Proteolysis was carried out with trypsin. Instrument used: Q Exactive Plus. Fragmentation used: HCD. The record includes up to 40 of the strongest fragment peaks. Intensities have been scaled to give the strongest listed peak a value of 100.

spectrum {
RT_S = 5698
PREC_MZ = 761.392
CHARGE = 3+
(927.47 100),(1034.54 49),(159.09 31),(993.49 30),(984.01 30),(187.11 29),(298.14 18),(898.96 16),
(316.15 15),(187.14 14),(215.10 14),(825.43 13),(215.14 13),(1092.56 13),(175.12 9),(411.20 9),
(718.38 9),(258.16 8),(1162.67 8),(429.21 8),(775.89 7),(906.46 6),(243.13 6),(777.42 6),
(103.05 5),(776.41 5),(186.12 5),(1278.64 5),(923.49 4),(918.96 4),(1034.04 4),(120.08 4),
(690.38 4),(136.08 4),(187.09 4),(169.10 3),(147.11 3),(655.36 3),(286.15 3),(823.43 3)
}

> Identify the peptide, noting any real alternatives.
DVTLGFVDLLRDDYIEKDR
Certainty: 99%

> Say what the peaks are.
y1 +R 175.12 | y6 823.43 | y11 2+ 718.38 | y12 2+ +D 775.89 | y13 2+ +V 825.43 | y14 2+ +F 898.96 | y15 2+ +G 927.47 | y16 2+ +L 984.01 | y17 2+ +T 1034.54 | b2 +DV 215.10 | b3 +T 316.15 | y15-NH3 2+ 918.96 | b3-H2O 298.14 | a2 187.11 | TL-CO internal 187.14 | TL internal 215.14 | IE internal 243.13 | F immonium 120.08 | Y immonium 136.08

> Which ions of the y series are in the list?
y1, y6, y11, y12, y13, y14, y15, y16 and y17.